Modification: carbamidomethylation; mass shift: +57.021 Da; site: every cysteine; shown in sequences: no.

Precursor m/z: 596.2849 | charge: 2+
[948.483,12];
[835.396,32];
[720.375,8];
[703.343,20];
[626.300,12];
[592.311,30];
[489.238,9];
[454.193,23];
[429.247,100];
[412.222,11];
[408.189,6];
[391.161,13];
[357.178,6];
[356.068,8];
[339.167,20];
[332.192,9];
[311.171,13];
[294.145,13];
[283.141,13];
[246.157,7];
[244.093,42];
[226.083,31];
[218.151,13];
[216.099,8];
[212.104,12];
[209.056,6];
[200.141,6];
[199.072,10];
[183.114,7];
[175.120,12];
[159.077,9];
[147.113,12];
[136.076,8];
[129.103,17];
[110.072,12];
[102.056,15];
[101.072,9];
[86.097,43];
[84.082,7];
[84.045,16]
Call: ENLDQYPNAK
Posterior probability: 99%
Modified residues: none
Molecular formula: C51H78N14O19
Precursor error: -1.3 ppm
Matched intensity: 79%
Protein: Transketolase-like pyrimidine-binding domain-containing protein (SMACR_04160, A0A8S8ZP83)
Position in protein: 377-386
Species: Sordaria macrospora
Precursor neutral mass: 1190.555 Da
Residues whose order the peaks leave open: E1-N2
Ion assignments: {"147.113": "y1", "218.151": "y2", "332.192": "y3", "429.247": "y4", "592.311": "y5", "720.375": "y6", "835.396": "y7", "948.483": "y8", "244.093": "b2", "357.178": "b3", "129.103": "y1-H2O", "200.141": "y2-H2O", "412.222": "y4-NH3", "703.343": "y6-NH3", "226.083": "b2-H2O", "339.167": "b3-H2O", "454.193": "b4-H2O", "102.056": "a1", "216.099": "a2", "212.104": "int PN", "283.141": "int PNA", "84.045": "imm(E-H2O)", "84.082": "imm(K-NH3)", "86.097": "imm(L/I)", "101.072": "imm(Q)", "136.076": "imm(Y)"}

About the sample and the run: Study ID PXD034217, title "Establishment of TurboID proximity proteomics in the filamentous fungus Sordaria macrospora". Sample organism: Sordaria macrospora. Protease for the digest: trypsin. Data acquired on Q Exactive HF. The software merged each recognised isotope cluster into one peak at charge 1.